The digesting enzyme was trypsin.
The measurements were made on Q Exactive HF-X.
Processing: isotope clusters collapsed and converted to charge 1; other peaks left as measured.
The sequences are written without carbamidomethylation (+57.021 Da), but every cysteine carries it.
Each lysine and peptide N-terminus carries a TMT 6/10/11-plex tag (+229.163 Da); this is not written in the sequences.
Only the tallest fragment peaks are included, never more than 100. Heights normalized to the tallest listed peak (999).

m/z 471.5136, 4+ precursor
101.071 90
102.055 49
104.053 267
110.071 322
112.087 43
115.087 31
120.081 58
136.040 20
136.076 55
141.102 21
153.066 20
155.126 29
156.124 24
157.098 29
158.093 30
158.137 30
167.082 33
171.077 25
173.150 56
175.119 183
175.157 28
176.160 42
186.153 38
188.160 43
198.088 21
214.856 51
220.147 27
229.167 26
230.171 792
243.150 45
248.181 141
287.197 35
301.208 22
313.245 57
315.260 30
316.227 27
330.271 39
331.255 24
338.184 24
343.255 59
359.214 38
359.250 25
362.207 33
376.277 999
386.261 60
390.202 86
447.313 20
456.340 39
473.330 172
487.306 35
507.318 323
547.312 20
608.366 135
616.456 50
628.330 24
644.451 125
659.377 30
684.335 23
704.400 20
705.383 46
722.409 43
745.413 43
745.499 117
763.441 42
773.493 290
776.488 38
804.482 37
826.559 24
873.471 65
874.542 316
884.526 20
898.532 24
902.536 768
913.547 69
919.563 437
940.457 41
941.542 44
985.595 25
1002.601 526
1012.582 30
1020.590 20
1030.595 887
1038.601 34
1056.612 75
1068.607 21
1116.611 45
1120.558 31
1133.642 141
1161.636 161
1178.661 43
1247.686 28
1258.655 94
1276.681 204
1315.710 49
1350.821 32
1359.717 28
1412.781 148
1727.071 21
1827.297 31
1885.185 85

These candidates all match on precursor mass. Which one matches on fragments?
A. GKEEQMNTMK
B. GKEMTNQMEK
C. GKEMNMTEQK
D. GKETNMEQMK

Candidate A: GKEEQMNTMK. Looking at matched b and y ions, we get 9 for A, 5 for B, 4 for C and 6 for D.

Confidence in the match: very strong, 99%
Identified fragments: 101.071 imm. Q | 102.055 imm. E | 104.053 imm. M | 230.171 whole tag | 359.250 y1-NH3 | 376.277 y1 | 487.306 int(KE) | 507.318 y2 | 608.366 y3 | 616.456 a2 | 644.451 b2 | 704.400 y4-H2O | 705.383 y4-NH3 | 722.409 y4 | 745.499 a3 | 773.493 b3 | 874.542 a4 | 884.526 b4-H2O | 902.536 b4 | 1002.601 a5 | 1012.582 b5-H2O | 1030.595 b5 | 1133.642 a6 | 1161.636 b6 | 1258.655 b7-NH3